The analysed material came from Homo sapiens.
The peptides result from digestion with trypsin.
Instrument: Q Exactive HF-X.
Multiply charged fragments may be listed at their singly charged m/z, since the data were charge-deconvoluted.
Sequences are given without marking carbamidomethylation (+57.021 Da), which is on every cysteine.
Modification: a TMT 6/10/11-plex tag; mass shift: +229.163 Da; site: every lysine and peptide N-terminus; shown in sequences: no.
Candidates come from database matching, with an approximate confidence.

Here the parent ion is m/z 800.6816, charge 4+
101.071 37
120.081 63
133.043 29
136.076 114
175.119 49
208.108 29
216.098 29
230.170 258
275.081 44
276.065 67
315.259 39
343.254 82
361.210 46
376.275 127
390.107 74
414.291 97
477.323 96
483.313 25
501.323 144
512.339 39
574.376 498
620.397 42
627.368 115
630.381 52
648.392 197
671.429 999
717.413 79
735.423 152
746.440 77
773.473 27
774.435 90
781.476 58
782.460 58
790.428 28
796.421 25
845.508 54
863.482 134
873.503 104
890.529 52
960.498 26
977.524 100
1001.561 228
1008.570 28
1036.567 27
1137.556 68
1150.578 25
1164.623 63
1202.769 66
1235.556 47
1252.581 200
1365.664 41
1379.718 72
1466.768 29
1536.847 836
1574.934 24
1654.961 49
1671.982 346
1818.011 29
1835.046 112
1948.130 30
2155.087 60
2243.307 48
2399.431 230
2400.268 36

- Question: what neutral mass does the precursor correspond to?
  3198.697 Da, obtained as 4 × (m/z − 1.00728).

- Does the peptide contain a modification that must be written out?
  No modifications to list.

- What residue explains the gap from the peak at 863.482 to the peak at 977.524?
  Subtraction gives 114.042, which matches the residue mass of asparagine (N) (114.043).

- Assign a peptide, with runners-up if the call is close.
  IASFSQNCDIYPGKDFVQPPTK
Certainty: high, 99%

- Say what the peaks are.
  101.071 Q immonium, 120.081 F immonium, 133.043 C(cam) immonium, 136.076 Y immonium, 216.098 internal SQ, 230.170 cleaved tag, 275.081 internal NC, 276.065 internal CD, 315.259 a1, 343.254 b1, 376.275 y1, 390.107 internal NCD, 414.291 b2, 477.323 y2, 483.313 b3-H2O, 501.323 b3, 512.339 internal PGK, 574.376 y3, 620.397 a4, 627.368 internal PGKD, 630.381 b4-H2O, 648.392 b4, 671.429 y4, 717.413 b5-H2O, 735.423 b5, 774.435 internal PGKDF, 781.476 y5-H2O, 782.460 y5-NH3, 796.421 precursor-NH3^4, 863.482 b6, 873.503 internal PGKDFV, 960.498 b7-NH3, 977.524 b7, 1137.556 b8, 1235.556 b9-NH3, 1252.581 b9, 1365.664 b10, 1574.934 y10, 1654.961 y11-NH3, 1671.982 y11, 1818.011 y12-NH3, 1835.046 y12, 1948.130 y13, 2155.087 b15